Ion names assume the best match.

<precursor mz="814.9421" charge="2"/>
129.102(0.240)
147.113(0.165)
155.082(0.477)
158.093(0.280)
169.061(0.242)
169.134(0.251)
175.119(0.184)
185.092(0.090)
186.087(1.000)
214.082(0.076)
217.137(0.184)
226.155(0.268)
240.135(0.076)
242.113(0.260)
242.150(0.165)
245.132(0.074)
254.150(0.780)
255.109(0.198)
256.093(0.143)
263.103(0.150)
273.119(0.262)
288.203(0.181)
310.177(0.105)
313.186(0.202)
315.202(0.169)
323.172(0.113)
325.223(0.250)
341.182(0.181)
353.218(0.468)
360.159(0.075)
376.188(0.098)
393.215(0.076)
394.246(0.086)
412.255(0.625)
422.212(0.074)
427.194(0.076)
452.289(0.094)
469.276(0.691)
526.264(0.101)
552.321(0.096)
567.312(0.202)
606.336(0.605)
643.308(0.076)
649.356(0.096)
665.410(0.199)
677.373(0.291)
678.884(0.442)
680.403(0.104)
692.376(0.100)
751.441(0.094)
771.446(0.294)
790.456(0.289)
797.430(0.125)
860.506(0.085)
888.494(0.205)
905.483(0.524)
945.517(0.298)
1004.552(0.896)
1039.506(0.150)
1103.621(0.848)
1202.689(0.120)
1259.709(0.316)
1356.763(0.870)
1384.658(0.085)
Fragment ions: 129.102 (y1-H2O+), 147.113 (y1+), 155.082 (int(PG)), 158.093 (a2+), 169.061 (b2-NH3+), 185.092 (int(SP)), 186.087 (b2+), 242.113 (int(SPG)), 254.150 (int(PGV)), 255.109 (b3-H2O+), 256.093 (b3-NH3+), 273.119 (b3+), 315.202 (y3+), 323.172 (int(GPPA)), 341.182 (int(SPGV)), 353.218 (int(PGVV)), 394.246 (y4-H2O+), 412.255 (y4+), 427.194 (b5+), 452.289 (int(PGVVV)), 469.276 (y5+), 526.264 (b6+), 567.312 (int(PGVVVD)), 606.336 (y6+), 677.373 (y7+), 678.884 (y14++), 790.456 (y8+), 905.483 (y9+), 1004.552 (y10+), 1103.621 (y11+), 1202.689 (y12+), 1259.709 (y13+), 1356.763 (y14+)
Call: NASPGVVVDIAHGPPAK (near certain, 99%)
Calculated mass: 1627.8682 Da; Precursor mass error: +0.9 ppm; Source protein: Protein-arginine deiminase type-4 (PADI4, Q9UM07); Location: 43-59; Neutral mass: 1627.870 Da; Order taken from the database: N1-A2, P15-A16

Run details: The sample material stems from Homo sapiens. The sample: clinical group: histologically normal; time: adult; material: monocytes; extract: basic reversed-phase peptide fractionation; method: basic reversed-phase fractionation, LTQ Orbitrap Elite; fraction: 07. Ions fragmented via HCD.